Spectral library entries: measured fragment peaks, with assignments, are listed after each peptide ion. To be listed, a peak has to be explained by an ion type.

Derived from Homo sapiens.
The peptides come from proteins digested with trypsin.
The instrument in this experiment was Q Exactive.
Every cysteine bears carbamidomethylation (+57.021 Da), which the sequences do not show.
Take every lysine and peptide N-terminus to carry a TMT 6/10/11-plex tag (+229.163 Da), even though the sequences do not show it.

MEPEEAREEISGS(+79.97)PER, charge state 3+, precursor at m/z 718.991
112.086=17 "imm(R-17)"
158.092=15 "y1-17"
175.118=100 "y1"
199.107=12 "internal-EP-28"
209.091=5 "internal-EP-18"
227.102=27 "internal-EP"
230.169=65 "tag ion"
241.081=5 "internal-EE-18"
259.091=6 "internal-EE"
333.214=19 "a1"
356.144=9 "internal-EPE"
361.209=30 "b1"
384.186=17 "y3-17"
401.213=71 "y3"
427.181=5 "internal-PEEA"
462.257=18 "a2"
470.234=6 "y4-98"
490.251=81 "b2"
527.254=15 "y5-98"
536.767=15 "b7(2+)"
587.300=8 "b3"
606.799=40 "y11-98(2+)"
614.287=33 "y6-98"
665.808=45 "b9(2+)"
671.319=11 "y12-98(2+)"
686.329=79 "p-98(3+)"
688.349=12 "a4"
716.345=39 "b4"
722.351=12 "b10(2+)"
727.371=25 "y7-98"
756.862=8 "b11-18(2+)"
765.866=15 "b11(2+)"
784.366=23 "y14-98(2+)"
794.379=8 "b12(2+)"
817.392=19 "a5"
828.886=25 "b13-98(2+)"
845.387=39 "b5"
856.414=18 "y8-98"
877.414=8 "b14-98(2+)"
916.424=11 "b6"
941.930=10 "b15-98(2+)"
985.453=20 "y9-98"
1055.500=10 "b7-17"
1184.544=5 "b8-17"
1313.580=7 "b9-17"
Confidence: 0.99

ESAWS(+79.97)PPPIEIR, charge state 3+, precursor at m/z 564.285
112.087=6 "imm(R-17)"
158.092=12 "y1-17"
159.091=20 "imm(W)"
167.118=7 "internal-PP-28"
175.119=57 "y1"
183.149=18 "internal-PI-28"
195.113=4 "internal-PP"
211.144=12 "internal-PI"
215.139=5 "internal-IE-28"
230.170=60 "tag ion"
243.134=4 "internal-IE"
271.177=10 "y2-17"
288.202=69 "y2"
308.197=4 "internal-PPI"
314.195=7 "y5(2+)"
331.218=22 "a1"
340.186=23 "internal-PIE"
359.212=44 "b1"
362.722=12 "y6(2+)"
417.247=9 "y3"
418.248=16 "a2"
428.236=12 "b2-18"
437.239=18 "internal-PPIE"
446.244=87 "b2"
453.270=4 "internal-PIEI"
489.286=33 "a3"
499.274=8 "b3-18"
517.282=80 "b3"
530.332=9 "y4"
550.325=6 "internal-PPIEI"
574.310=29 "y10-98(2+)"
610.356=5 "y5-17"
627.381=100 "y5"
707.409=14 "y6-17"
724.433=91 "y6"
772.381=18 "b5-98"
821.491=8 "y7"
890.513=5 "y8-98"
Confidence: 0.99

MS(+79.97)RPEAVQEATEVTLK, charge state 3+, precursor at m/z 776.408
112.087=5 "imm(R-17)"
171.112=5 "internal-AV"
183.112=5 "internal-VT-18"
199.107=5 "internal-PE-28"
201.123=10 "internal-VT"
227.102=8 "internal-PE"
230.170=100 "tag ion"
231.097=10 "internal-TE"
258.108=5 "internal-QE"
293.670=5 "b3-98(2+)"
333.215=5 "a1"
361.210=7 "b1"
376.275=85 "y1"
406.718=16 "b5-98(2+)"
430.233=7 "b2-98"
442.237=10 "b6-98(2+)"
489.359=50 "y2"
491.224=6 "b6(2+)"
491.771=12 "b7-98(2+)"
555.800=30 "b8-98(2+)"
590.406=72 "y3"
604.788=7 "b8(2+)"
620.320=58 "b9-98(2+)"
655.839=22 "b10-98(2+)"
669.310=10 "b9(2+)"
689.474=35 "y4"
704.828=6 "b10(2+)"
706.362=26 "b11-98(2+)"
743.746=18 "p-98(3+)"
770.882=36 "b12-98(2+)"
812.426=9 "b5-98"
818.516=18 "y5"
820.418=8 "b13-98(2+)"
883.462=5 "b6-98"
919.564=15 "y6"
982.533=7 "b7-98"
990.604=9 "y7"
1119.647=5 "y8"
1239.634=9 "b9-98"
Confidence: 0.99

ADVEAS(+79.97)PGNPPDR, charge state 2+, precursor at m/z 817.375
112.086=10 "imm(R-17)"
157.108=5 "y1-18"
158.092=7 "y1-17"
175.118=88 "y1"
213.086=9 "internal-PD"
230.169=76 "tag ion"
269.124=6 "internal-PGN"
273.118=5 "y2-17"
273.211=23 "a1"
290.144=5 "y2"
301.206=17 "b1"
310.139=9 "internal-PPD"
366.177=5 "internal-PGNP"
370.171=18 "y3-17"
387.198=7 "y3"
416.233=100 "b2"
466.241=11 "y4-18"
467.223=48 "y4-17"
484.250=64 "y4"
487.307=14 "a3"
515.301=25 "b3"
581.266=8 "y5-17"
598.294=7 "y5"
616.351=13 "a4"
644.343=57 "b4"
715.378=15 "b5"
735.345=4 "y7-17"
752.368=58 "y7"
768.383=76 "p-98(2+)"
784.402=42 "b6-98"
821.385=5 "y8-98"
892.423=14 "y9-98"
938.476=9 "b8-98"
1021.468=9 "y10-98"
1052.516=22 "b9-98"
1120.534=22 "y11-98"
1235.568=7 "y12-98"
Confidence: 0.99

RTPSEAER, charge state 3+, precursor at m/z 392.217
112.087=28 "imm(R-17)"
158.092=25 "y1-17"
175.119=100 "y1"
193.639=16 "b1(2+)"
286.151=8 "y2-18"
287.136=9 "y2-17"
304.160=24 "y2"
375.199=32 "y3"
386.271=10 "b1"
400.726=26 "b5(2+)"
436.247=13 "b6(2+)"
470.291=58 "b2-17"
486.232=11 "y4-18"
504.242=20 "y4"
591.272=39 "y5"
654.379=9 "b4-17"
688.325=25 "y6"
Confidence: 0.99

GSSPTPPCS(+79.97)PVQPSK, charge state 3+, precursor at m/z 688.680
181.097=9 "internal-PT-18"
195.112=8 "internal-PP"
199.107=3 "internal-PT"
228.134=4 "internal-VQ"
230.170=88 "tag ion"
232.157=4 "y2(2+)"
280.683=4 "y3(2+)"
287.191=5 "b1"
325.187=5 "internal-PVQ"
335.708=12 "y4-18(2+)"
346.228=6 "a2"
374.223=12 "b2"
376.275=51 "y1"
433.260=15 "a3"
443.246=10 "b3-18"
445.297=4 "y2-18"
461.255=45 "b3"
463.307=32 "y2"
522.143=4 "internal-PPCS(+79.97)"
540.298=6 "b4-18"
560.360=100 "y3"
631.361=48 "a5"
641.345=35 "b5-18"
659.355=77 "b5"
670.407=9 "y4-18"
671.391=23 "y4-17"
769.475=6 "y5-18"
884.541=4 "y6"
1082.513=4 "b9-98"
1083.514=5 "b9-98 13C"
Confidence: 0.95